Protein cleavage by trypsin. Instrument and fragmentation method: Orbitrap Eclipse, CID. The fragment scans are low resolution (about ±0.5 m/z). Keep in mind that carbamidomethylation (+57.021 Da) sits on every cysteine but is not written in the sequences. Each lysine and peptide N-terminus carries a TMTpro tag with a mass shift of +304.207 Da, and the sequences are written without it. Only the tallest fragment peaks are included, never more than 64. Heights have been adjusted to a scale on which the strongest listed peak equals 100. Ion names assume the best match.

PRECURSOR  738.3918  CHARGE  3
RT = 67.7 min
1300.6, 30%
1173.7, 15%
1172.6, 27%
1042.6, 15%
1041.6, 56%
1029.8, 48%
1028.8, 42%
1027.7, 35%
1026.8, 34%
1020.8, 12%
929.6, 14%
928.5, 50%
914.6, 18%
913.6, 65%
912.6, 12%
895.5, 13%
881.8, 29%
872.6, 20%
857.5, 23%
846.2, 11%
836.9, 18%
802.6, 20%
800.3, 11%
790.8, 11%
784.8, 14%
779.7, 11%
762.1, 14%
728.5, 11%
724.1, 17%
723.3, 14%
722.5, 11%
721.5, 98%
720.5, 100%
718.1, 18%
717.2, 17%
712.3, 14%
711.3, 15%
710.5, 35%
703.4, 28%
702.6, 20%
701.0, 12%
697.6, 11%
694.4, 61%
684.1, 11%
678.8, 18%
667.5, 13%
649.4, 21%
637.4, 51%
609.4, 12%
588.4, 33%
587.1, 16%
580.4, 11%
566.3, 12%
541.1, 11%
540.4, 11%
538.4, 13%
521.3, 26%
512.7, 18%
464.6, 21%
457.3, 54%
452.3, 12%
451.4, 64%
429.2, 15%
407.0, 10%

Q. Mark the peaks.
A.
ion	m/z
y1 +K	451.4
y2 +H	588.4
y3 +D	703.4
y5 +PL	913.6
y5++	457.3
y9++	678.8
b3 +YME	728.5
b4 +E	857.5
b5 +A	928.5
b8 +IMQ	1300.6
y5-H2O	895.5
y6++ or b6++	521.3
y7++ or b7++	587.1
b6 or y6	1041.6
b7 or y7	1172.6
y1 isotope	452.3
y5 isotope	914.6
b5 isotope	929.6

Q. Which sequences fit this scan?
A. {"YMEEAIMQPLDHK": "99%"}

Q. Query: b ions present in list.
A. b3, b4, b5 and b8.

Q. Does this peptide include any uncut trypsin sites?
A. Zero missed sites.

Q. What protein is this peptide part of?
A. 6-pyruvoyl tetrahydrobiopterin synthase (PTS, Q03393), residues 79 to 91.

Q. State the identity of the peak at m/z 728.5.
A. The peak at m/z 728.5 is b3: the first 3 residues (YME), charge 1+.